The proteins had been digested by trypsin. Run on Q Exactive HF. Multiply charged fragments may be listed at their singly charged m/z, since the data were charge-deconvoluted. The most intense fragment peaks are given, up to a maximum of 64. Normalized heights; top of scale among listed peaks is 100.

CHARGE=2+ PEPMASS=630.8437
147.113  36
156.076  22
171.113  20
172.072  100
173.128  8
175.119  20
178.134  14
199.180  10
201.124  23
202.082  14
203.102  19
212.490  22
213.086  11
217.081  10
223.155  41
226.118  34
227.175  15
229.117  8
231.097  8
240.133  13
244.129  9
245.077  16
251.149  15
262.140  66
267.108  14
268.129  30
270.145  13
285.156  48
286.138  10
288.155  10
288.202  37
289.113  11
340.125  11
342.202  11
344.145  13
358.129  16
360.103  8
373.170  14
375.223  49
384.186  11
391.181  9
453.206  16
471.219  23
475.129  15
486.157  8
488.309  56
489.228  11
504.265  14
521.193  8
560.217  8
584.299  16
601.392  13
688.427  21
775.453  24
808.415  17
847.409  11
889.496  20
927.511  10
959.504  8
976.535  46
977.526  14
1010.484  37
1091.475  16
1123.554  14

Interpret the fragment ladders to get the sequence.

The precursor ion at m/z 630.8437 carries charge 2+, so its neutral mass is 1259.673 Da.

y series | from C-terminus | start H2O + H+ (19.018):
y1 147.113: +128.095 = K
y2 262.140: +115.027 = D
y3 375.223: +113.083 = L/I
y4 488.309: +113.086 = L/I
y5 601.392: +113.083 = L/I
y6 688.427: +87.035 = S
y7 775.453: +87.026 = S
y8 889.496: +114.043 = N
y9 976.535: +87.039 = S
From the final y ion to the full peptide (MH+): 284.15 = maybe F + H, or Q + R; order not shown

b series, read from the N-terminus, beginning at a proton (1.007):
b2 172.072: +171.065 = maybe G + N; order not shown
b3 285.156: +113.084 = L/I

Combined: [171.065]LSNSSLLLDK. These steps give only the mass of each gap. L stands for leucine or isoleucine, which have the same mass.

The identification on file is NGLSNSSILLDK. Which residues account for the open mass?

171.065 = NG (calculated 171.064)
The peptide's calculated mass is 1259.672 Da.

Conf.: 0.99
Annotated peaks:
147.113	y(1) +K
262.140	y(2) +D
375.223	y(3) +L
488.309	y(4) +L
601.392	y(5) +I
688.427	y(6) +S
775.453	y(7) +S
889.496	y(8) +N
976.535	y(9) +S
172.072	b(2) +NG
285.156	b(3) +L
244.129	y(2)-H2O
959.504	y(9)-NH3
268.129	b(3)-NH3
171.113	internal-GL
173.128	internal-LS-CO
199.180	internal-IL-CO
201.124	internal-LS
202.082	internal-SN
227.175	internal-IL
229.117	internal-LD
270.145	internal-SSI-H2O
288.155	internal-SSI
289.113	internal-SNS
342.202	internal-LLD